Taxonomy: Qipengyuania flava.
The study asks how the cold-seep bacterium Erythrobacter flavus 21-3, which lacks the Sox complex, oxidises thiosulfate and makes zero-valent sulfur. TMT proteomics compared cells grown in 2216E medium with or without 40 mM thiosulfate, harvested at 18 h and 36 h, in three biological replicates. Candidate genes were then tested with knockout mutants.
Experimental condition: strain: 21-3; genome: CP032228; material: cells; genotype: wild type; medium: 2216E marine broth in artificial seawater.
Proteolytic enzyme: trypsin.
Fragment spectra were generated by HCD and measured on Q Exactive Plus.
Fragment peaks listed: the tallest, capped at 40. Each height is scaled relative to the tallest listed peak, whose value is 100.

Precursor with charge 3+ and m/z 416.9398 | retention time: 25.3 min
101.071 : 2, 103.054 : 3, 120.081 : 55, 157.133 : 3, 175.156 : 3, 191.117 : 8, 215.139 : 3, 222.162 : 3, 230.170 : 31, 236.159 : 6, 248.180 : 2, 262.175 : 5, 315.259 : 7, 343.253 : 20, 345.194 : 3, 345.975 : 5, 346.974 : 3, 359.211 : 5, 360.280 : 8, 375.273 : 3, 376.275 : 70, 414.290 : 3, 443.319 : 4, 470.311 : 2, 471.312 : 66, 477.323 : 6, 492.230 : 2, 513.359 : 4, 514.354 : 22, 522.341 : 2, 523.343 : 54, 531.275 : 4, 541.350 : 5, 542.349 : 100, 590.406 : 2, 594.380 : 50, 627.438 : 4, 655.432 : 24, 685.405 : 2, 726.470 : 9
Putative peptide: [TMT6plex]-LQALAFK[TMT6plex] - 0.99
Mods: a TMT 6/10/11-plex tag on the N-terminus and a TMT 6/10/11-plex tag on K7; Precursor mass error: -2.5 ppm; Matched intensity: 85%; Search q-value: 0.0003; Neutral mass: 1247.798 Da; Order not fixed by the main ion series: none
Peak labels: 101.071 is imm(Q), 120.081 is imm(F), 230.170 is intact tag, 262.175 is y2 2+, 315.259 is a1, 343.253 is b1, 376.275 is y1, 443.319 is a2, 471.312 is b2, 514.354 is a3, 523.343 is y2, 542.349 is b3, 594.380 is y3, 627.438 is a4, 655.432 is b4, 726.470 is b5